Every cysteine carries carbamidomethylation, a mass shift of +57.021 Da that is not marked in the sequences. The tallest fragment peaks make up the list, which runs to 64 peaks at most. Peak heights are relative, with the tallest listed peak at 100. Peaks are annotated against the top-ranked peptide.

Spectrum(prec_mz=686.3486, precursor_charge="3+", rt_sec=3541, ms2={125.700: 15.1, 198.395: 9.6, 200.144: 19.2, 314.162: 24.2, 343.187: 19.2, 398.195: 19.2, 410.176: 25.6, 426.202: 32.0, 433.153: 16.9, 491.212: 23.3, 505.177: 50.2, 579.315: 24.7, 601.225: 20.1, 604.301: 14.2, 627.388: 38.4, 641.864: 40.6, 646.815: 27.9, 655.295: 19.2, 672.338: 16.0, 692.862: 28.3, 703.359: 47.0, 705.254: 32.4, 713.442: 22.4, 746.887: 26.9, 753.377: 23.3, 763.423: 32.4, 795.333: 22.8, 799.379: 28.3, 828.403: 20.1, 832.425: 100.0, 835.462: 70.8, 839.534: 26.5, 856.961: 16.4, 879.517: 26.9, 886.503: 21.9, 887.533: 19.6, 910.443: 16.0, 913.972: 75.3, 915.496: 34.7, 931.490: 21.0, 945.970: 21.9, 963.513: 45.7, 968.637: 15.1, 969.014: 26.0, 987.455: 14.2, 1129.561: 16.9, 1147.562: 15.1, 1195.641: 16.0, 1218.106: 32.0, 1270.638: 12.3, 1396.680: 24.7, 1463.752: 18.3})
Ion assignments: 627.388 = y(6); 839.534 = y(8); 641.864 = y(12)++; 763.423 = y(14)++; 913.972 = y(16)++; 963.513 = y(17)++
ID: MVDWQDGEEKVIIVGPNK
ID confidence: 90%
Molecular formula: C91H145N23O29S
Precursor mass error: -2.9 ppm
Bond coverage: 6 of 17
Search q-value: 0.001
Neutral mass: 2056.024 Da
Order not fixed by the main ion series: D3-W4, Q5-D6, G7-K10, V11-I12, I13-K18

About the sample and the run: Biological source: Chryseobacterium nematophagum. Sample details: material: culture supernatant (secreted proteins); genotype: wild type; time: overnight culture; extract: TCA precipitation. Enzymatic digestion was performed using trypsin. What were the spectra measured on? timsTOF HT.